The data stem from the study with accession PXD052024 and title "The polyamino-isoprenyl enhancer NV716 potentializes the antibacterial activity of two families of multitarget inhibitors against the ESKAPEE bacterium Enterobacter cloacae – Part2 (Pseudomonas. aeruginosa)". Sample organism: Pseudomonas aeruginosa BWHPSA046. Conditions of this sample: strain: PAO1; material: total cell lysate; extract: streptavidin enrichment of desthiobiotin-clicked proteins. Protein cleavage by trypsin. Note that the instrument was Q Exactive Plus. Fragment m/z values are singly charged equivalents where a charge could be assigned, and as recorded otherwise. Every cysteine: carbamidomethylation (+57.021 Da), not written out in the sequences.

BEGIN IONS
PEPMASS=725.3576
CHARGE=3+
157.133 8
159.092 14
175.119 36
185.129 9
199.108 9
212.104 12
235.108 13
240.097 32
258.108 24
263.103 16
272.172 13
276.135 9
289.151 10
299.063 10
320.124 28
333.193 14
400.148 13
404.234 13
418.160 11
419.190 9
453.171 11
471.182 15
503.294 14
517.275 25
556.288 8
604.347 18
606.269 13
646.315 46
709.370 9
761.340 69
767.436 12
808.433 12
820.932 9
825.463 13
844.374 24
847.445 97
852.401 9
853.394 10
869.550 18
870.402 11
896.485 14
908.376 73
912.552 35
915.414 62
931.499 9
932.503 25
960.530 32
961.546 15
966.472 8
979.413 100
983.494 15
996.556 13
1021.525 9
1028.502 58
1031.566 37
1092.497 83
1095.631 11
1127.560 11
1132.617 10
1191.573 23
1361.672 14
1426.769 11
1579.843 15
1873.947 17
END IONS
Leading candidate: EQPTWK[Carbamyl]GLVLAM[Oxidation]DELNDR 0.90
Modified residues: carbamylation on K6 and oxidation on M12; Precursor mass error: +1.7 ppm; Bond coverage: 11 of 17; Residues whose order the peaks leave open: E1-Q2, P3-K6, L15-D17
Peak identities:
157.133  internal LA-CO
159.092  immonium W
175.119  y1
185.129  internal LA
199.108  internal PT
240.097  b2-H2O
258.108  b2
517.275  y4
556.288  internal PTWK[Carbamyl]
646.315  y5
761.340  y6
844.374  y7-CH4SO
852.401  b7-H2O
870.402  b7
908.376  y7
915.414  y8-CH4SO
966.472  b8-NH3
979.413  y8
983.494  b8
1028.502  y9-CH4SO
1092.497  y9
1191.573  y10
1361.672  y12